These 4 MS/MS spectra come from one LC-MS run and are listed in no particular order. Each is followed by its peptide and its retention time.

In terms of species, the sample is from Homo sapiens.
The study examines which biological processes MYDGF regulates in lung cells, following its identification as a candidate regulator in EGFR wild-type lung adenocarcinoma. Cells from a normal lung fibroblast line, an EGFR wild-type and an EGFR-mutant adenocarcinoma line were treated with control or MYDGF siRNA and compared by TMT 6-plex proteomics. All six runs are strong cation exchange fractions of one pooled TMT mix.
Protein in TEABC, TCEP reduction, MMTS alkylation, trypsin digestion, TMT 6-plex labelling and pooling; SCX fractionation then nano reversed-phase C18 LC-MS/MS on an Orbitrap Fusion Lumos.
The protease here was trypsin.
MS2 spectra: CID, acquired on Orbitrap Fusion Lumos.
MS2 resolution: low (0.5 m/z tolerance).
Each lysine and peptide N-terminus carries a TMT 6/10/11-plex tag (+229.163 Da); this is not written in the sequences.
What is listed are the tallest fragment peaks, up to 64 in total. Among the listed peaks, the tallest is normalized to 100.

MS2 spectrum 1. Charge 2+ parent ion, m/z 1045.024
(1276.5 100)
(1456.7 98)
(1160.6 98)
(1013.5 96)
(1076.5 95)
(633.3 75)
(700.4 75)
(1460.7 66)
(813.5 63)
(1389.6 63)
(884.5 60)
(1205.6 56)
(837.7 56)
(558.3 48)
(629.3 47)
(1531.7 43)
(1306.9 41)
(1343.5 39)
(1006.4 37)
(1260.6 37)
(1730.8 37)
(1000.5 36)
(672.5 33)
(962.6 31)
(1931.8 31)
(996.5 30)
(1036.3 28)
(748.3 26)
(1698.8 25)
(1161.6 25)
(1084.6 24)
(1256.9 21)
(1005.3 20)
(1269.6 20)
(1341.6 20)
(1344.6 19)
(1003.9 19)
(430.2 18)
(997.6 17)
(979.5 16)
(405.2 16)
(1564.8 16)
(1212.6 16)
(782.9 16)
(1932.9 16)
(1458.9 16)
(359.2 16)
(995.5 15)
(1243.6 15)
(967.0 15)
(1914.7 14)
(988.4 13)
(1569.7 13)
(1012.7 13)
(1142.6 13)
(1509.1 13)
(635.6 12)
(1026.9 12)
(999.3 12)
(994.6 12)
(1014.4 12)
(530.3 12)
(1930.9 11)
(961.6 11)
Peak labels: [(633.3, "y5+"), (748.3, "y6+"), (1076.5, "y9+"), (1205.6, "y10+"), (1276.5, "y11+"), (1389.6, "y12+"), (1460.7, "y13+"), (1531.7, "y14+"), (1730.8, "y16+"), (359.2, "b1+"), (430.2, "b2+"), (558.3, "b3+"), (629.3, "b4+"), (700.4, "b5+"), (813.5, "b6+"), (884.5, "b7+"), (1013.5, "b8+"), (1084.6, "b9+"), (1212.6, "b10+"), (1341.6, "b11+"), (1456.7, "b12+"), (1569.7, "b13+"), (1698.8, "b14+"), (988.4, "y8-NH3+"), (995.5, "b8-H2O+"), (996.5, "b8-NH3+"), (530.3, "a3+"), (1036.3, "parent-H2O++"), (997.6, "b8-NH3+ iso1"), (1014.4, "b8+ iso1")]
Top hit: EAQAALAEAQEDLESER (99%)
Eluted at 37.3 min

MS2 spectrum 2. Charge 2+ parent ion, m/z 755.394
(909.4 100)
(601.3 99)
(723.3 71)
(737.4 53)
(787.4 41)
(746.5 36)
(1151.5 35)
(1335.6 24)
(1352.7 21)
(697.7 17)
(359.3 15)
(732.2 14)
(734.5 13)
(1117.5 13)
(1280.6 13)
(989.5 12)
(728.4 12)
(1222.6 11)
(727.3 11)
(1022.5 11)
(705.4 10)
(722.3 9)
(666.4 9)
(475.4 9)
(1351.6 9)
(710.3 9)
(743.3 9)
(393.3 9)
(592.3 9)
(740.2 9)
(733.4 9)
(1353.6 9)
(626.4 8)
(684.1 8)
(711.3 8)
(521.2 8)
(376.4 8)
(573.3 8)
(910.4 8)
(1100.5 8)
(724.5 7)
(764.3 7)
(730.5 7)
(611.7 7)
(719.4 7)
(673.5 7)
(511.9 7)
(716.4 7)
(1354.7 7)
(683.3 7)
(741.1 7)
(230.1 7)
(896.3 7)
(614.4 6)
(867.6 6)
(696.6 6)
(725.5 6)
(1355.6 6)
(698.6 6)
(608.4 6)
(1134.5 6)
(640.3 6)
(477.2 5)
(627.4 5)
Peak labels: [(359.3, "y3+"), (601.3, "y5+"), (716.4, "y6+"), (787.4, "y7+"), (989.5, "y9+"), (1117.5, "y10+"), (393.3, "b1+"), (521.2, "b2+"), (608.4, "b3+"), (723.3, "b4+"), (909.4, "b6+"), (1022.5, "b7+"), (1151.5, "b8+"), (1222.6, "b9+"), (1335.6, "b10+"), (1100.5, "y10-NH3+"), (705.4, "b4-H2O+"), (1134.5, "b8-NH3+"), (746.5, "parent-H2O++"), (724.5, "b4+ iso1"), (910.4, "b6+ iso1")]
Top hit: YQSDADLEALR (99%)
Eluted at 26.5 min

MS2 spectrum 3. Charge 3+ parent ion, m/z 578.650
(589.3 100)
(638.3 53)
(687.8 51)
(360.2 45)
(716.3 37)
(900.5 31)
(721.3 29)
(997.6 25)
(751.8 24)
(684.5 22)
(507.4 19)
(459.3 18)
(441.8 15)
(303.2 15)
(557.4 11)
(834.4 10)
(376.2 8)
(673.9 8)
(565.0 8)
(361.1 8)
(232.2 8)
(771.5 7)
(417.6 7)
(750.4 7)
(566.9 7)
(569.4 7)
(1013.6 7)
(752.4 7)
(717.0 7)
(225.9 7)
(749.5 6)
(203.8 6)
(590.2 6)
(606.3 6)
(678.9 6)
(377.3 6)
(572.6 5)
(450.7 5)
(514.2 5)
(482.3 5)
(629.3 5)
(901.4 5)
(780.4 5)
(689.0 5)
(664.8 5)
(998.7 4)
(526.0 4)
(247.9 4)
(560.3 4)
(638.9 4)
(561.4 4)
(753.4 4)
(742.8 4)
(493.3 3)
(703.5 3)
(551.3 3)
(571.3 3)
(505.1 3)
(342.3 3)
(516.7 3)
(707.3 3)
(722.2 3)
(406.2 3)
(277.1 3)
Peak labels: [(232.2, "y2+"), (303.2, "y3+"), (360.2, "y4+"), (459.3, "y5+"), (606.3, "y6+"), (721.3, "y7+"), (834.4, "y8+"), (482.3, "y9++"), (571.3, "b3+"), (684.5, "b4+"), (771.5, "b5+"), (900.5, "b6+"), (1013.6, "b7+"), (507.4, "b7++"), (638.3, "b9++"), (687.8, "b10++"), (716.3, "b11++"), (751.8, "b12++"), (780.4, "b13++"), (722.2, "y7+ iso1"), (901.4, "b6+ iso1")]
Top hit: LLDISELDM(ox)VGAGR (99%)
Eluted at 41.9 min

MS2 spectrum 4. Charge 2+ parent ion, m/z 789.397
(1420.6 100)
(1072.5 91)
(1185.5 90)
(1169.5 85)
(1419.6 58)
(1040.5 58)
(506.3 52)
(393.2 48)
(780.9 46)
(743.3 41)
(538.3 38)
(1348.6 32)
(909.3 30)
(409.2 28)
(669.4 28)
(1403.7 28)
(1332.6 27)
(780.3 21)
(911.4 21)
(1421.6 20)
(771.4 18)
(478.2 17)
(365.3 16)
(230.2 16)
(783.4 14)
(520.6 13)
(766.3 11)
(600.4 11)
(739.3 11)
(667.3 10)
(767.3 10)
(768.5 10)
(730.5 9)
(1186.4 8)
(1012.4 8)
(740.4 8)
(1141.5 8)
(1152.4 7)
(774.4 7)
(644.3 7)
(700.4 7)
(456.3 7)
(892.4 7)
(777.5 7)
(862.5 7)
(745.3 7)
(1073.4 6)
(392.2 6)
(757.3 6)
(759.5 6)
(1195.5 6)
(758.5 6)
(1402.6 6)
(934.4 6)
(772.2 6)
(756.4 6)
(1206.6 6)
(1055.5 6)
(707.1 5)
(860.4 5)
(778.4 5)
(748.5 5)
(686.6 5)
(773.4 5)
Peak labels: [(409.2, "y3+"), (538.3, "y4+"), (667.3, "y5+"), (909.3, "y7+"), (1072.5, "y8+"), (1185.5, "y9+"), (393.2, "b1+"), (506.3, "b2+"), (669.4, "b3+"), (783.4, "b4+"), (911.4, "b5+"), (1040.5, "b6+"), (1169.5, "b7+"), (1332.6, "b8+"), (1403.7, "b9+"), (392.2, "y3-NH3+"), (892.4, "y7-NH3+"), (1055.5, "y8-NH3+"), (766.3, "b4-NH3+"), (1152.4, "b7-NH3+"), (365.3, "a1+"), (478.2, "a2+"), (1012.4, "a6+"), (1141.5, "a7+"), (780.3, "parent-H2O++"), (1073.4, "y8+ iso1"), (1186.4, "y9+ iso1")]
Top hit: YIYNQEEYAR (99%)
Eluted at 21.1 min